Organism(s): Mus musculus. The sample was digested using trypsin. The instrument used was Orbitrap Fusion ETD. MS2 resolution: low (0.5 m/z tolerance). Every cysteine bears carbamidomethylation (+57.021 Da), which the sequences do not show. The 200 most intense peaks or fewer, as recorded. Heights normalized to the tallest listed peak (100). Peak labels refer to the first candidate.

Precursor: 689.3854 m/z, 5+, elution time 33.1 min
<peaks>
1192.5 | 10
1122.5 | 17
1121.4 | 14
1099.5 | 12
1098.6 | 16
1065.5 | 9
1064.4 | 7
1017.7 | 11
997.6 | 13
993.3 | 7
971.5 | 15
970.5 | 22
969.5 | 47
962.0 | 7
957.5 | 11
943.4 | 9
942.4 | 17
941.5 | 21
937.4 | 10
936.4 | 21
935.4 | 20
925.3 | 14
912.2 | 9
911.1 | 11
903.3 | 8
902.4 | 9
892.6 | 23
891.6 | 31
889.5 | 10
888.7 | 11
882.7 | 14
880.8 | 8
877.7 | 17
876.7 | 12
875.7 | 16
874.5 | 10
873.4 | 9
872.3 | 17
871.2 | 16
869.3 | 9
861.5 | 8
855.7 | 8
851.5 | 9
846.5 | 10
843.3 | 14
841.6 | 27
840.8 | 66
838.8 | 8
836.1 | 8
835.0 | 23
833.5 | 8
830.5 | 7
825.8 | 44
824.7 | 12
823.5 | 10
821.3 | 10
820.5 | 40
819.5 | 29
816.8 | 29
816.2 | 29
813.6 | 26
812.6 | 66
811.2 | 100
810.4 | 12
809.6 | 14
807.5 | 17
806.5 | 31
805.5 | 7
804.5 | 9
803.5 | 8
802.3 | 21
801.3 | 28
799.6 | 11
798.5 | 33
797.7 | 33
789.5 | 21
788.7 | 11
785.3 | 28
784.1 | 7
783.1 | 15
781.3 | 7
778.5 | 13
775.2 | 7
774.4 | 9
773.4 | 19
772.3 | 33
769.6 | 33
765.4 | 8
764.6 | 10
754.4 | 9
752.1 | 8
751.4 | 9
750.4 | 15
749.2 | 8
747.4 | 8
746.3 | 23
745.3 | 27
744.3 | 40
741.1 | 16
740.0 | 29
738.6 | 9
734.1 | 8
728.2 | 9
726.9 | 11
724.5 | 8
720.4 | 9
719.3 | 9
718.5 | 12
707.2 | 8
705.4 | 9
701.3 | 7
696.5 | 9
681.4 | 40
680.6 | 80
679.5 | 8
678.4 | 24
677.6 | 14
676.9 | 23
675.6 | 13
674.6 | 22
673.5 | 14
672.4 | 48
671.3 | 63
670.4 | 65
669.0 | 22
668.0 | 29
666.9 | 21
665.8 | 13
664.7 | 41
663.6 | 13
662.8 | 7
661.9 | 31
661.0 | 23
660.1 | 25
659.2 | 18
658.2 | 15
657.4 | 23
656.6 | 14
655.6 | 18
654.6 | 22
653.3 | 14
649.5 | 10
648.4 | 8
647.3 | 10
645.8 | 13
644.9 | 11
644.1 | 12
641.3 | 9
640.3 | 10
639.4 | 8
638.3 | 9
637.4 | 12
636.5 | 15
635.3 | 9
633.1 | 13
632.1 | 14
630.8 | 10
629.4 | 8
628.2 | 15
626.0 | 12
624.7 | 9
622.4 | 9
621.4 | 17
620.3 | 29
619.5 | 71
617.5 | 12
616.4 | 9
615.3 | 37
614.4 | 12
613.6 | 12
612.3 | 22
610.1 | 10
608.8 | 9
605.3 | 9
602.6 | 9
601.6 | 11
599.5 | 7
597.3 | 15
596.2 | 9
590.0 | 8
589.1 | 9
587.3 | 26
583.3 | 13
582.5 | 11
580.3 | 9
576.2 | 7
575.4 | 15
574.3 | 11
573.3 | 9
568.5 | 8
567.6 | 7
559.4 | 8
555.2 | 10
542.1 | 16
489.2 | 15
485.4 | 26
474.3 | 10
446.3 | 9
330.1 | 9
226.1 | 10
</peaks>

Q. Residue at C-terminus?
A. Lysine, K.

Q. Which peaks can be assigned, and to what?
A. 446.3 y4+ | 575.4 y5+ | 576.2 y5+ isotope | 614.4 b6+ | 701.3 b7+ | 772.3 b8+ | 773.4 b8+ isotope | 797.7 b16++ | 812.6 y15++ | 825.8 b24+++ | 846.5 b17++ | 925.3 y17++ | 969.5 y9+ | 970.5 y9+ isotope | 997.6 b10+ | 1098.6 y10+ | 1099.5 y10+ isotope

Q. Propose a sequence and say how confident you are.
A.
1. SGPKPFSAPKPQTSPSPKPATKKEPALLELEGK, 99%

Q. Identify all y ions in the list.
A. y4, y5, y9, y10, y15 and y17.